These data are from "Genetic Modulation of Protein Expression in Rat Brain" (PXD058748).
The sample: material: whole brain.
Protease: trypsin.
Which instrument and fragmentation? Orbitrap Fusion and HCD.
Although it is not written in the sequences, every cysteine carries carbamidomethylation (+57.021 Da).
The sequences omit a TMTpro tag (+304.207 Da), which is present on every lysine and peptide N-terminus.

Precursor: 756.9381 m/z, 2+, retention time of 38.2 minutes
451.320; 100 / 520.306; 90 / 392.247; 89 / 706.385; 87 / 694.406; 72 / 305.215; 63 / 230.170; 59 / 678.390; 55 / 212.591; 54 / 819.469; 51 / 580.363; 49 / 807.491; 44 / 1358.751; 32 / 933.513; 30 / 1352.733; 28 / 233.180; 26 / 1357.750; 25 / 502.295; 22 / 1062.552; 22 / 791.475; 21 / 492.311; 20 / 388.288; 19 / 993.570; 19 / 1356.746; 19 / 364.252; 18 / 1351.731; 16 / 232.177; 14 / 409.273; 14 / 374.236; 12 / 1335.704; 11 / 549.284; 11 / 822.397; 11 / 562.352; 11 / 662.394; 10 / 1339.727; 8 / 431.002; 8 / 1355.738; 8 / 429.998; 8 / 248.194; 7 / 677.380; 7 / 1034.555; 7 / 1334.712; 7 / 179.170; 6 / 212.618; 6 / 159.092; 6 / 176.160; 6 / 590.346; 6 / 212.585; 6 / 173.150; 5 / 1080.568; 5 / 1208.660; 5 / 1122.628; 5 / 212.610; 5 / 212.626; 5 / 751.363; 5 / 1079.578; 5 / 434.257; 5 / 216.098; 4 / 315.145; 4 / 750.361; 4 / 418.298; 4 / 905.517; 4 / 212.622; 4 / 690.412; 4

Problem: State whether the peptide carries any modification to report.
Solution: None to report.

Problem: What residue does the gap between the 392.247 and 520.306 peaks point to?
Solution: Difference 128.059, in line with glutamine (Q) (residue mass 128.059).

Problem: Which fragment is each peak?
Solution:
- y1+ +K, 451.320
- y2+ +E, 580.363
- y3+ +N, 694.406
- y4+ +L, 807.491
- y5+ +W, 993.570
- b1+ +S, 392.247
- b2+ +Q, 520.306
- b3+ +W, 706.385
- b4+ +L, 819.469
- b5+ +N, 933.513
- b6+ +E, 1062.552
- y2-H2O+, 562.352
- y3-NH3+, 677.380
- b2-H2O+, 502.295
- a1+, 364.252
- a2+, 492.311
- a3+, 678.390
- a4+, 791.475
- a5+, 905.517
- a6+, 1034.555
- QW internal, 315.145
- immonium W, 159.092
- tag ion, 305.215

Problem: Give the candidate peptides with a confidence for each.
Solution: {"SQWLNEK": 0.99}

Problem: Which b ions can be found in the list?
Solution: b1, b2, b3, b4, b5 and b6.

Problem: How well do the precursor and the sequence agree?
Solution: Computed m/z 756.9369, giving +1.5 ppm error.

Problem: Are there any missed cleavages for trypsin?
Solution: None were missed.

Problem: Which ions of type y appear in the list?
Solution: y1, y2, y3, y4 and y5.